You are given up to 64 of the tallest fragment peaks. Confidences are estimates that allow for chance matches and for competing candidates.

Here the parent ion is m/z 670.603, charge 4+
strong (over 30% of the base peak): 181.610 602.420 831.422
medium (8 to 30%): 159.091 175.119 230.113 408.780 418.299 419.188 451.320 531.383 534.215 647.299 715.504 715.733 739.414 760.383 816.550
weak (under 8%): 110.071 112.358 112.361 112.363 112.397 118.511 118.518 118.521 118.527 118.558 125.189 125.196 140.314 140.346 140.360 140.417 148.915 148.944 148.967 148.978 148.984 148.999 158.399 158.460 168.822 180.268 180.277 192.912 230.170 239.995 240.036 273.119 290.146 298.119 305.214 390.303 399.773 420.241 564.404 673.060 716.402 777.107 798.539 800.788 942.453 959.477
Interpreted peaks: 159.091 imm(W); 175.119 y1; 230.113 internal TQ; 273.119 y2-NH3; 290.146 y2; 305.214 intact tag; 390.303 a1; 418.299 b1; 419.188 y3; 531.383 b2; 534.215 y4; 602.420 b3; 647.299 y5; 715.504 b4; 760.383 y6; 798.539 b5-H2O; 816.550 b5; 831.422 y7; 942.453 y8-NH3; 959.477 y8
Candidate peptides:
- [TMTpro]-LLAITQEASDTSWQALIDEDR 99%
Monoisotopic mass: 2678.3724 Da
Explained intensity: 48%
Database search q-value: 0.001
Protein match: Sarcolemmal membrane-associated protein (SLMAP, Q14BN4)
Residues: 192-212
Observed mass: 2678.383 Da
Order not shown by the fragments: Q6-W13

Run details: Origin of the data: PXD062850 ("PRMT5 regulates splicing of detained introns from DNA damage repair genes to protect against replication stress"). The material is from Homo sapiens. Urea lysis, reduction and alkylation, chloroform-methanol precipitation, LysC/trypsin digestion, TMT labelling, basic pH reversed-phase fractionation (96 concatenated to 24, 12 analysed), LC-MS/MS on Orbitrap Eclipse. Experimental condition: material: Merkel cell carcinoma cells. Protease used: trypsin. Which instrument and fragmentation? Orbitrap Eclipse and HCD.